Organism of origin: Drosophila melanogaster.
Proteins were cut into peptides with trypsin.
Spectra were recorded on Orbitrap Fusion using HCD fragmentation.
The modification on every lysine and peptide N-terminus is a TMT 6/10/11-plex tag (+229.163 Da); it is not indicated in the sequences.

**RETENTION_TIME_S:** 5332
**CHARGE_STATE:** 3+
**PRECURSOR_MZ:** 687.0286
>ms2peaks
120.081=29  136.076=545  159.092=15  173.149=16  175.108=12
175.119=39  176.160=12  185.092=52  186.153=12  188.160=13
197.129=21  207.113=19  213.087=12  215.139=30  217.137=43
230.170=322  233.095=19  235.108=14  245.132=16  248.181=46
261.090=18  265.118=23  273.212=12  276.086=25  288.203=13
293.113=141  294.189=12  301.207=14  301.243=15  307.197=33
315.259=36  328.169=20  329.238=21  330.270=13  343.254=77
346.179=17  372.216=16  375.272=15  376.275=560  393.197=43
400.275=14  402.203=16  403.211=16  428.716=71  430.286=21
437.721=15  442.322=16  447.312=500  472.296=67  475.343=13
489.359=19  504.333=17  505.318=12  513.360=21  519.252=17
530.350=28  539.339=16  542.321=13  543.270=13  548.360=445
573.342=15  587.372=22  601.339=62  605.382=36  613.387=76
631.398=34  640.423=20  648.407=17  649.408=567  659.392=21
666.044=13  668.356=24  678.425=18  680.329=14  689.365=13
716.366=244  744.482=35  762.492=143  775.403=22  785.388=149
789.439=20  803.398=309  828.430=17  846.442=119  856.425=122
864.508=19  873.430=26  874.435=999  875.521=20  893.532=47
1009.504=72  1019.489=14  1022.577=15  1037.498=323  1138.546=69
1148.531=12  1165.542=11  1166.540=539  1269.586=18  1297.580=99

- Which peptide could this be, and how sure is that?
    IEEDSAYEMLTTAK | 0.99

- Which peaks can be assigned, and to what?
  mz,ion
136.08,Imm-Y
197.13,int(LT-H2O)
207.11,int(AY-CO)
215.14,int(LT)
217.14,int(ML-CO)
230.17,whole tag
233.10,int(EM-CO)
235.11,int(AY)
245.13,int(ML)
261.09,int(EM)
265.12,int(YE-CO)
293.11,int(YE)
315.26,a1
328.17,int(MLT-H2O)
343.25,b1
346.18,int(MLT)
376.28,y1
430.29,y2-NH3
447.31,y2
472.30,b2
530.35,y3-H2O
548.36,y3
573.34,a3
601.34,b3
631.40,y4-H2O
649.41,y4
716.37,b4
744.48,y5-H2O
762.49,y5
775.40,a5
785.39,b5-H2O
803.40,b5
846.44,a6
856.43,b6-H2O
874.44,b6
875.52,y6-H2O
893.53,y6
1009.50,a7
1019.49,b7-H2O
1022.58,y7
1037.50,b7
1138.55,a8
1148.53,b8-H2O
1166.54,b8
1269.59,a9
1297.58,b9

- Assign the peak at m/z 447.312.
  m/z 447.312 is assigned as y2, that is, the last 2 residues (AK), charge 1+.

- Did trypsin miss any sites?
  No, none.

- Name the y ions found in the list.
  y1, y2, y3, y4, y5, y6 and y7.